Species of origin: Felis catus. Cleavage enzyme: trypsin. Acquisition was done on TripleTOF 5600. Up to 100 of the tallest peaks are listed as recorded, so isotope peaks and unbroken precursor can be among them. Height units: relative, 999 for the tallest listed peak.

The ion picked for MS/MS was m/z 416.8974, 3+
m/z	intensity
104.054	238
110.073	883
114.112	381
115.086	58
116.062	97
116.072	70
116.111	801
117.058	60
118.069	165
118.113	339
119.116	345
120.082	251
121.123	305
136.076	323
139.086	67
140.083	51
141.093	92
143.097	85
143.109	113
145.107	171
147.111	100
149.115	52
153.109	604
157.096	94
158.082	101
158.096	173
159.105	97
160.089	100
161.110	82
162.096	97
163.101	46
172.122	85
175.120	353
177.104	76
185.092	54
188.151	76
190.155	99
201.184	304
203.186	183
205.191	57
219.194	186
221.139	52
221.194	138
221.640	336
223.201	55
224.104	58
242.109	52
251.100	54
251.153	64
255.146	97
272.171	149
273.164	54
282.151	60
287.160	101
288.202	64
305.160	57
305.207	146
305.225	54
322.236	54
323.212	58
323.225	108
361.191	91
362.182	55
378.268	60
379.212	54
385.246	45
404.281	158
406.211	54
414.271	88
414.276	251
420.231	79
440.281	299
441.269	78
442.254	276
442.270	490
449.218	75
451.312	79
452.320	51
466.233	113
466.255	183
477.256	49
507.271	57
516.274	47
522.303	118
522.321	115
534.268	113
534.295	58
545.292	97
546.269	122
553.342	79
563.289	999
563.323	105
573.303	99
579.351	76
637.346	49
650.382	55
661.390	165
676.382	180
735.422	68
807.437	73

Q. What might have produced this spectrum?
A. (itraq8)-HMLPSGFR
Confidence in the match: firm, 99%

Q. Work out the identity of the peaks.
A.
* 104.054 = imm M
* 110.073 = imm H
* 114.112 = reporter
* 116.111 = reporter
* 118.113 = reporter
* 119.116 = reporter
* 121.123 = reporter
* 158.096 = y1-NH3
* 175.120 = y1
* 221.640 = b1 2+
* 282.151 = y5 2+
* 287.160 = b2 2+
* 305.160 = y2-NH3
* 362.182 = y3-NH3
* 379.212 = y3
* 414.276 = a1
* 442.270 = b1
* 449.218 = y4-NH3
* 466.233 = y4
* 545.292 = y5-H2O
* 546.269 = y5-NH3
* 563.289 = y5
* 573.303 = b2
* 676.382 = y6